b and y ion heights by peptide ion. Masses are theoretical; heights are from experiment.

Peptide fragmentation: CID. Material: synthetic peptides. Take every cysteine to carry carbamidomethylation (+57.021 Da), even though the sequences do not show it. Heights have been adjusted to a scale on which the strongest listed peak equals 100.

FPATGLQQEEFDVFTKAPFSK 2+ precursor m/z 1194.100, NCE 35
```text
1036.520;100.0 [y18^2]
1024.583;89.0 [y9]
478.266;85.0 [y4]
1909.933;82.0 [b17]
925.514;77.0 [y8]
1072.039;75.0 [y19^2]
1363.616;70.0 [b12]
1120.565;66.0 [y20^2]
549.303;42.0 [y5]
1139.609;39.0 [y10]
1286.678;39.0 [y11]
1462.685;38.0 [b13]
1415.721;37.0 [y12]
778.446;34.0 [y7]
1838.896;34.0 [b16]
985.997;33.0 [y17^2]
1544.763;32.0 [y13]
1672.822;29.0 [y14]
1101.521;27.0 [b10]
677.398;23.0 [y6]
1609.753;21.0 [b14]
1800.880;20.0 [y15]
955.470;19.0 [b17^2]
972.479;18.0 [b9]
715.377;14.0 [b7]
843.436;14.0 [b8]
957.486;14.0 [y16^2]
1077.531;13.0 [b19^2]
1710.801;12.0 [b15]
1970.986;11.0 [y17]
1248.589;9.0 [b11]
587.319;8.0 [b6]
1003.997;8.0 [b18^2]
1913.964;7.0 [y16]
900.944;4.0 [y15^2]
381.213;3.0 [y3]
417.213;3.0 [b4]
570.308;3.0 [y10^2]
708.364;3.0 [y12^2]
919.952;3.0 [b16^2]
474.235;2.0 [b5]
772.885;2.0 [y13^2]
```

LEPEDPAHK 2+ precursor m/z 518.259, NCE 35
```text
397.196;100.0 [y7^2]
793.384;38.0 [y7]
243.134;12.0 [b2]
452.262;6.0 [y4]
584.256;2.0 [b5]
461.717;1.0 [y8^2]
567.289;1.0 [y5]
```

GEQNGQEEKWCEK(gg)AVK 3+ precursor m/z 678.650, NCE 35
```text
924.439;100.0 [y14^2]
860.410;67.0 [y13^2]
803.388;60.0 [y12^2]
710.848;37.0 [y10^2]
646.327;34.0 [y9^2]
581.805;28.0 [y8^2]
944.418;22.0 [b15^2]
872.338;18.0 [b8]
848.429;17.0 [y6]
517.758;15.0 [y7^2]
774.877;15.0 [y11^2]
688.399;13.0 [y5]
559.356;12.0 [y4]
894.884;12.0 [b14^2]
315.130;8.0 [b3]
593.760;8.0 [b10^2]
614.253;8.0 [b6]
1034.509;7.0 [y7]
429.173;6.0 [b4]
486.194;5.0 [b5]
859.365;5.0 [b13^2]
246.181;4.0 [y2]
317.218;4.0 [y3]
424.718;4.0 [y6^2]
1000.433;4.0 [b9]
738.296;3.0 [b12^2]
500.720;2.0 [b9^2]
743.295;2.0 [b7]
280.182;1.0 [y4^2]
344.703;1.0 [y5^2]
1186.512;1.0 [b10]
```

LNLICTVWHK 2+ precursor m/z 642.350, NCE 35
```text
830.398;100.0 [y6]
528.787;55.0 [y8^2]
614.333;50.0 [b5]
943.482;50.0 [y7]
341.218;46.7 [b3]
585.808;35.0 [y9^2]
228.134;33.3 [b2]
470.251;26.7 [y3]
1056.566;23.3 [y8]
569.319;18.3 [y4]
670.367;18.3 [y5]
1137.587;15.0 [b9]
454.302;13.3 [b4]
284.172;10.0 [y2]
814.449;8.3 [b7]
472.245;5.0 [y7^2]
1000.528;5.0 [b8]
415.703;3.3 [y6^2]
715.381;1.7 [b6]
```

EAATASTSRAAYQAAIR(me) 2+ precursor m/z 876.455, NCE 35
```text
811.934;100.0 [y16^2]
1563.776;47.0 [b16]
1450.692;18.0 [b15]
735.415;17.0 [y6]
806.452;17.0 [y7]
1017.496;16.0 [b11]
1180.559;13.0 [b12]
690.373;11.0 [y13^2]
1308.618;11.0 [b13]
654.855;9.0 [y12^2]
572.352;8.0 [y5]
444.209;6.0 [b5]
1379.655;6.0 [b14]
373.172;5.0 [b4]
560.815;5.0 [y10^2]
946.459;5.0 [b10]
590.783;4.0 [b12^2]
725.850;4.0 [b15^2]
509.252;3.0 [b11^2]
611.339;3.0 [y11^2]
719.321;3.0 [b8]
740.897;3.0 [y14^2]
776.416;3.0 [y15^2]
782.392;3.0 [b16^2]
272.124;2.0 [b3]
302.219;2.0 [y2]
632.289;2.0 [b7]
1120.622;2.0 [y10]
517.299;1.0 [y9^2]
1033.590;1.0 [y9]
```

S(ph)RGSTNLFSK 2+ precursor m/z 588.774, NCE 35
```text
505.275;100.0 [y9^2]
381.128;40.0 [b3]
234.145;35.0 [y2]
796.335;30.0 [b7]
943.403;25.0 [b8]
853.441;23.0 [y8]
494.297;22.0 [y4]
1030.435;18.0 [b9]
324.107;9.0 [b2]
515.721;8.0 [b9^2]
569.208;8.0 [b5]
472.205;6.0 [b8^2]
683.251;5.0 [b6]
709.388;5.0 [y6]
608.340;3.0 [y5]
285.108;2.0 [b5^2]
304.674;2.0 [y5^2]
427.224;2.0 [y8^2]
468.160;2.0 [b4]
398.671;1.0 [b7^2]
398.714;1.0 [y7^2]
```

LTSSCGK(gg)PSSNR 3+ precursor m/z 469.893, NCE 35
```text
597.270;100.0 [y10^2]
560.279;69.0 [y5]
280.643;40.0 [y5^2]
647.794;22.0 [y11^2]
424.700;19.0 [b7^2]
215.139;15.0 [b2]
848.393;8.0 [b7]
401.712;5.0 [y6^2]
463.226;5.0 [y4]
553.754;5.0 [y9^2]
376.194;4.0 [y3]
430.223;4.0 [y7^2]
510.238;4.0 [y8^2]
549.234;3.0 [b5]
```

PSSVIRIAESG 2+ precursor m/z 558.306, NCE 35
```text
477.274;100.0 [b9^2]
931.521;75.0 [y9]
520.790;74.0 [b10^2]
745.420;71.0 [y7]
824.499;60.0 [b8]
632.336;42.0 [y6]
953.541;40.0 [b9]
1018.553;35.0 [y10]
640.378;26.0 [b6]
753.462;26.0 [b7]
844.489;19.0 [y8]
185.092;15.0 [b2]
371.193;14.0 [b4]
484.277;13.0 [b5]
292.114;12.0 [y3]
412.753;11.0 [b8^2]
476.235;9.0 [y5]
272.124;7.0 [b3]
320.692;6.0 [b6^2]
163.071;5.0 [y2]
363.151;5.0 [y4]
466.264;5.0 [y9^2]
377.235;4.0 [b7^2]
509.780;2.0 [y10^2]
316.672;1.0 [y6^2]
373.214;1.0 [y7^2]
```

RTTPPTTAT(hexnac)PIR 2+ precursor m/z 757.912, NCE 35
```text
1156.621;100.0 [y9]
1358.716;84.0 [y11]
1340.706;83.0 [b11]
1257.668;43.0 [y10]
1130.569;23.0 [b9]
578.814;18.0 [y9^2]
359.204;15.0 [b3]
385.256;14.0 [y3]
1059.568;11.0 [y8]
413.725;9.0 [b8^2]
826.442;6.0 [b8]
258.156;4.0 [b2]
654.357;4.0 [b6]
614.314;3.0 [b10^2]
689.383;3.0 [y4]
861.468;3.0 [y6]
629.338;2.0 [y10^2]
670.856;2.0 [b11^2]
962.515;2.0 [y7]
288.203;1.0 [y2]
1227.622;1.0 [b10]
```

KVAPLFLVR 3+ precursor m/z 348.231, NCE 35
```text
387.271;100.0 [y3]
509.345;91.0 [b5]
267.674;87.0 [y4^2]
534.340;57.0 [y4]
328.710;52.0 [b6^2]
385.252;52.0 [b7^2]
274.187;51.0 [y2]
396.261;37.0 [b4]
656.413;30.0 [b6]
194.139;24.0 [y3^2]
255.176;9.0 [b5^2]
434.786;7.0 [b8^2]
175.119;6.0 [y1]
198.634;4.0 [b4^2]
299.208;4.0 [b3]
372.742;2.0 [y6^2]
408.261;2.0 [y7^2]
457.795;2.0 [y8^2]
```

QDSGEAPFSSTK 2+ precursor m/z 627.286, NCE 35
```text
666.346;100.0 [y6]
737.383;66.0 [y7]
1010.479;20.0 [y10]
923.447;12.0 [y9]
422.225;9.0 [y4]
866.425;8.0 [y8]
517.189;7.0 [b5]
588.226;7.0 [b6]
244.093;6.0 [b2]
335.193;5.0 [y3]
505.743;5.0 [y10^2]
569.293;5.0 [y5]
563.257;3.0 [y11^2]
1125.506;3.0 [y11]
248.160;2.0 [y2]
331.125;2.0 [b3]
832.347;2.0 [b8]
1107.459;2.0 [b11]
388.146;1.0 [b4]
462.227;1.0 [y9^2]
```

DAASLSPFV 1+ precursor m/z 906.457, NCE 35
```text
545.257;100.0 [b6]
789.378;100.0 [b8]
449.239;58.0 [y4]
362.207;48.0 [y3]
649.356;16.0 [y6]
720.393;16.0 [y7]
642.309;9.0 [b7]
562.324;8.0 [y5]
791.430;6.0 [y8]
265.155;5.0 [y2]
458.225;5.0 [b5]
345.140;3.0 [b4]
```

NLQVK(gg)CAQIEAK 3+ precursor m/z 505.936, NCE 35
```text
644.838;100.0 [y10^2]
580.808;59.0 [y9^2]
531.274;47.0 [y8^2]
701.380;25.0 [y11^2]
228.134;20.0 [b2]
455.261;20.0 [b4]
356.193;19.0 [b3]
410.205;19.0 [y7^2]
588.335;18.0 [y5]
659.372;12.0 [y6]
460.277;11.0 [y4]
819.403;10.0 [y7]
218.150;8.0 [y2]
697.399;7.0 [b5]
429.219;6.0 [b6^2]
649.830;6.0 [b10^2]
347.193;5.0 [y3]
464.737;5.0 [b7^2]
528.766;5.0 [b8^2]
585.308;5.0 [b9^2]
685.348;3.0 [b11^2]
294.671;2.0 [y5^2]
330.190;2.0 [y6^2]
349.203;2.0 [b5^2]
230.642;1.0 [y4^2]
```